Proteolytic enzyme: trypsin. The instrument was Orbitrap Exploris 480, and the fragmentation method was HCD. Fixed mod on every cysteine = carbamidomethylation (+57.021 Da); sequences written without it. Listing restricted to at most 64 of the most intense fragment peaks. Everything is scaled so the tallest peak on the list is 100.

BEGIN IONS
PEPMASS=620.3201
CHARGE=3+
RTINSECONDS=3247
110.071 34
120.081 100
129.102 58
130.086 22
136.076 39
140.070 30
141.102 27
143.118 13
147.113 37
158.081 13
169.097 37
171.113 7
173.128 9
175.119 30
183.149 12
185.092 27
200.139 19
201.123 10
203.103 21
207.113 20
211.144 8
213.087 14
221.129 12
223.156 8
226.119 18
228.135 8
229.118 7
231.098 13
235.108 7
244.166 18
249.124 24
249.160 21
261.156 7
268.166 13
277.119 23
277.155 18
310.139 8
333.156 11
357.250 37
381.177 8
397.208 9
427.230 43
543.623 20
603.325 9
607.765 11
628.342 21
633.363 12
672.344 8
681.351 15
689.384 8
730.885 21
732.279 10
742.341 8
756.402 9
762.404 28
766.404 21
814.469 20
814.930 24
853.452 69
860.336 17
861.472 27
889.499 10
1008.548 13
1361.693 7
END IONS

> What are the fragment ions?
| m/z | ion |
|---|---|
| 147.11 | y1 |
| 357.25 | y3 |
| 633.36 | y5 |
| 762.40 | y6 |
| 861.47 | y7 |
| 1361.69 | y11 |
| 681.35 | y11(2+) |
| 730.89 | y12(2+) |
| 766.40 | y13(2+) |
| 814.93 | y14(2+) |
| 543.62 | y14(3+) |
| 231.10 | b2 |
| 129.10 | y1-H2O |
| 130.09 | y1-NH3 |
| 672.34 | y11-H2O(2+) |
| 213.09 | b2-H2O |
| 310.14 | b3-H2O |
| 381.18 | b4-H2O |
| 203.10 | a2 |
| 268.17 | internal-PAV |
| 397.21 | internal-PAVE |
| 120.08 | imm. F |

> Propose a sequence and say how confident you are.
ETPAVEENKVEFEPIK
Estimated confidence: almost certain
Probably co-isolated: RDETDDQITVDAALATK [z=3] - y7 689.38, b6 732.28, b7 860.34, y9 889.50